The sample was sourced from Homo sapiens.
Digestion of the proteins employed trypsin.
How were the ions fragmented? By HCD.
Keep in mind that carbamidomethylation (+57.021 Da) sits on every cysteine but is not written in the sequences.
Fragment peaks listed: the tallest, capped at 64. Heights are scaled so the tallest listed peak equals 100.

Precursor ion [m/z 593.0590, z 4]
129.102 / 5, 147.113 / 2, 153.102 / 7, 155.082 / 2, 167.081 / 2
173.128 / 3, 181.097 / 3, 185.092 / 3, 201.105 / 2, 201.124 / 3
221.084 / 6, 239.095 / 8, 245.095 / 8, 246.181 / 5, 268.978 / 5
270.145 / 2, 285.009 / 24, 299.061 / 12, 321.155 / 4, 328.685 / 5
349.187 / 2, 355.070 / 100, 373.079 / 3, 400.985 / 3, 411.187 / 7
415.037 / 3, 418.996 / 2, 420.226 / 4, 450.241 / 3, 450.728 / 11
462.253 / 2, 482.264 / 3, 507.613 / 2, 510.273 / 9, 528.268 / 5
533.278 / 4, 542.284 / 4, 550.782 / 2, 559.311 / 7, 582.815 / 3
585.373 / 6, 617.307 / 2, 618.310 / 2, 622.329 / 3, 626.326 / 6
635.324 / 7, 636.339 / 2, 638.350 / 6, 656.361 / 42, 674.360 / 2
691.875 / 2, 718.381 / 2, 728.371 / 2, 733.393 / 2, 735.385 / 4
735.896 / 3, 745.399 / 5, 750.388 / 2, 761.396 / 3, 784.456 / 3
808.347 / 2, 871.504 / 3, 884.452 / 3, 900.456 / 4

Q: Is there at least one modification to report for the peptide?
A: Yes. On the peptide: oxidation on M16.

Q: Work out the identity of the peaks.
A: y1 +K (147.113), y2 +V (246.181), y4 +SE (462.253), y5 +P (559.311), y6 +P (656.361), y6^2+ (328.685), y8 +PM[Oxidation] (900.456), y8^2+ (450.728), y10^2+ +LS (550.782), b5 (674.360), b6 +A (745.399), b8^2+ +PG (450.241), b10^2+ +PS (542.284), b12^2+ +VS (635.324), b13^2+ +L (691.875), b14^2+ +S (735.385), y1-18 (129.102), y6-18 (638.350), b6-17 (728.371), b10-18^2+ (533.278), b11-18^2+ (582.815), b12-18^2+ (626.326), int PPSE (411.187)

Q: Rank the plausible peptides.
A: KYRPEAPGPSVSLSPM[Oxidation]PPSEVK (confidence 99%)

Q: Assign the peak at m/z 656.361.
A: Peak m/z 656.361 -> y6: the last 6 residues (PPSEVK), charge 1+.

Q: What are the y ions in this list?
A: y1, y2, y4, y5, y6, y8 and y10.

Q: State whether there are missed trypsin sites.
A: 1 left uncut: after K1.